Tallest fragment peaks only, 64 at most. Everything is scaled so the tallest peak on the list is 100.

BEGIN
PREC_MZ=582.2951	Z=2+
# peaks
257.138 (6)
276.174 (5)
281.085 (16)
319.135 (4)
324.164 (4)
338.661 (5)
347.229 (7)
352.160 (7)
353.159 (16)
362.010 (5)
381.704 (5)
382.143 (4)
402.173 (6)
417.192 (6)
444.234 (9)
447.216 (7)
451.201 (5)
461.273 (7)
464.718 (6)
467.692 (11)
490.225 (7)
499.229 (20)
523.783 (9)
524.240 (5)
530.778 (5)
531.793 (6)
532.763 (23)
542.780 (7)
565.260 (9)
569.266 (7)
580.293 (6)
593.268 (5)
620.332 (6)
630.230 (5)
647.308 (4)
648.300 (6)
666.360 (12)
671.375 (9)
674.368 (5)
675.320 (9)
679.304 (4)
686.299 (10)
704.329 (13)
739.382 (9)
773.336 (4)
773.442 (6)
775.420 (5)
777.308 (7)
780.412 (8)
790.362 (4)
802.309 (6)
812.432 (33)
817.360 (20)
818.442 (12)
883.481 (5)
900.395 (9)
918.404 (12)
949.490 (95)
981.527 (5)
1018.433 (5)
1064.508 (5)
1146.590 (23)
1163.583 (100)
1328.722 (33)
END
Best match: VDHFGFNTVK
Est. probability: 99%
Other candidates: none
Modified residues: none
Chemical formula: C54H78N14O15
Calculated monoisotopic mass: 1162.5771 Da
Share of listed intensity explained: 48%
Protein: Lysosomal Pro-X carboxypeptidase (PRCP, P42785)
Species: Homo sapiens
Order not shown by the fragments: G5-F6, V9-K10
Peak identities: a(3) (324.164), y(3) (347.229), b(3) (352.160), b(8)-NH3 2+ (451.201), y(4) (461.273), b(4) (499.229), y(9)-NH3 2+ (524.240), y(9) 2+ (532.763), y(7) (812.432), b(7) (817.360), b(8)-H2O (900.395), b(8) (918.404), y(8) (949.490), y(9) (1064.508), prec (1163.583)

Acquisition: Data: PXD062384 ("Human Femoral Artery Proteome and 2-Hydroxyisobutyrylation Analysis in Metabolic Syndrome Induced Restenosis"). Sample: Homo sapiens. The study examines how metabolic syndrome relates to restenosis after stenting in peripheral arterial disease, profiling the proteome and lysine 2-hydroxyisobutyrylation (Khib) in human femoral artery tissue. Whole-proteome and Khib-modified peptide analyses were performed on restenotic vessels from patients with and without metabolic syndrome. The enzyme used for digestion was trypsin. Note that the instrument was timsTOF Pro. Peaks come from MaxQuant's processed lists, in which most multiply charged fragments are given as 1+.